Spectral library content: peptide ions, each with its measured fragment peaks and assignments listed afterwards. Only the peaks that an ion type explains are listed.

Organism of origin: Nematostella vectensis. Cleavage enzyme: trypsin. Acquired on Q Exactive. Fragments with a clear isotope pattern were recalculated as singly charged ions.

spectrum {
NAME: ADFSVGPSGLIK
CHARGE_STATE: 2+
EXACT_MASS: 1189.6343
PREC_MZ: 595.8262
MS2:
pk 84.081 1106 (immonium K-NH3)
pk 86.097 4432 (immonium L/I)
pk 120.081 10000 (immonium F)
pk 129.102 739 (y(1)-H2O)
pk 187.072 1402 (b(2))
pk 260.197 894 (y(2))
pk 403.158 1378 (b(4)-H2O)
pk 614.386 1562 (y(6))
pk 671.410 7486 (y(7))
pk 770.474 2582 (y(8))
pk 857.507 1627 (y(9))
pk 1044.548 851 (b(11))
}
Match confidence: secure, 99%